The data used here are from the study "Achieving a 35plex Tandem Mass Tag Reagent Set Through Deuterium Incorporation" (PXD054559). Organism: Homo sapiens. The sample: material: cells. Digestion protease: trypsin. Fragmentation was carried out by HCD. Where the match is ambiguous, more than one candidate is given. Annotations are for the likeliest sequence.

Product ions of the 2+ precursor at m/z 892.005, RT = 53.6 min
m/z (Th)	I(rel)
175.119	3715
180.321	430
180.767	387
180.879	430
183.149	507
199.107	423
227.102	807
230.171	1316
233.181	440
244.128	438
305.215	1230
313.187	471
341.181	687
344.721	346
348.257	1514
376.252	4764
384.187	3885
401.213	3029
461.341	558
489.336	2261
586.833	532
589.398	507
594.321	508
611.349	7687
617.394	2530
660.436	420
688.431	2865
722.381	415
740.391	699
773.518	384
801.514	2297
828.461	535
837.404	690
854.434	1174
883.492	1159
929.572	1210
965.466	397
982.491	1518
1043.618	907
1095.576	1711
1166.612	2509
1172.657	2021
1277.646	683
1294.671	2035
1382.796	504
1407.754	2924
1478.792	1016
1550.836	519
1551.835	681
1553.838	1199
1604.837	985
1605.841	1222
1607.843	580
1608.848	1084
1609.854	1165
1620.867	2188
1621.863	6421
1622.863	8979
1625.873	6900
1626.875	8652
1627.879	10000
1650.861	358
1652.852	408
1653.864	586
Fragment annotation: 175.119 y1; 401.213 y3; 611.349 y5; 740.391 y6; 854.434 y7; 982.491 y8; 1095.576 y9; 1166.612 y10; 1294.671 y11; 1407.754 y12; 376.252 b1; 489.336 b2; 617.394 b3; 688.431 b4; 801.514 b5; 929.572 b6; 1043.618 b7; 1172.657 b8; 1382.796 b10; 384.187 y3-NH3; 594.321 y5-NH3; 722.381 y6-H2O; 837.404 y7-NH3; 965.466 y8-NH3; 1277.646 y11-NH3; 348.257 a1; 461.341 a2; 589.398 a3; 660.436 a4; 773.518 a5; 883.492 p-NH3 2+; 199.107 EP-CO internal; 227.102 EP internal; 313.187 LQA internal; 305.215 intact tag
Ranked matches:
  (tmtpro)-ALQALQNEPIPER | 99%
Modifications: a TMTpro tag on the N-terminus; Theoretical neutral mass: 1781.9960 Da; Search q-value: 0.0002; From protein: Double-stranded RNA-binding protein Staufen homolog 2 (STAU2, Q9NUL3); Location: 175-187; Species: Homo sapiens; Stretches of unproven order: P9-I10, P11-E12